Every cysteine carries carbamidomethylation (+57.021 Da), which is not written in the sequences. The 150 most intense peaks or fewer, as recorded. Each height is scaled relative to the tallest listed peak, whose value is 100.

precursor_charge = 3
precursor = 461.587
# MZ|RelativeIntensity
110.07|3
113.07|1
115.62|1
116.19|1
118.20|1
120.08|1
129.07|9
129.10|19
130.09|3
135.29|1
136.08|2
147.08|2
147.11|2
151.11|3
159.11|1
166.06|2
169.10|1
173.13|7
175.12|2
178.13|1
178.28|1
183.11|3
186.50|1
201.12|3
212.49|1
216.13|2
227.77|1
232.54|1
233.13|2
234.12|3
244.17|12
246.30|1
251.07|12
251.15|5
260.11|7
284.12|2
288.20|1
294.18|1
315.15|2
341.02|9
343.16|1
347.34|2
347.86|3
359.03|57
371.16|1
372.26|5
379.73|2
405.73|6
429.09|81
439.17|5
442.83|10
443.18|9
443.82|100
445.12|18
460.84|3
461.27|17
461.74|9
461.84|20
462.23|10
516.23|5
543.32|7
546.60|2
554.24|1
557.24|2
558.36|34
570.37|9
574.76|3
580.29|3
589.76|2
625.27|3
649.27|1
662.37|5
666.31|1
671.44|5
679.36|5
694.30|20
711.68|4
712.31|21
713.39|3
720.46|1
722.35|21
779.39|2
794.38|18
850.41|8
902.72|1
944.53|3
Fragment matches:
147.11: y1+
244.17: y2+
372.26: y3+
558.36: y5+
671.44: y6+
251.15: b2+
554.24: b5+
625.27: b6+
712.31: b7+
129.10: y1-H2O+
130.09: y1-NH3+
694.30: b7-H2O+
110.07: immonium H
Proposed peptide: IHGMDASISVKPK
Posterior probability: 0.99
Mods: none
Bond coverage: 8 of 12
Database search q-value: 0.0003
Species: Homo sapiens
Observed mass: 1381.739 Da
Order not fixed by the main ion series: I1-H2, G3-D5, S9-V10

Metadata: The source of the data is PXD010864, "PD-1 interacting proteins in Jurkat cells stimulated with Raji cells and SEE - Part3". Sample origin: Homo sapiens. Sample conditions: strain: Jurkat T cells with Raji B cells; material: cell lysate; extract: Strep-Tactin affinity purification of PD-1 complexes. Peptides were generated by digestion with trypsin. The experiment used Orbitrap Fusion Lumos as its mass spectrometer. Where isotope peaks gave a fragment's charge, it was converted to its singly charged m/z.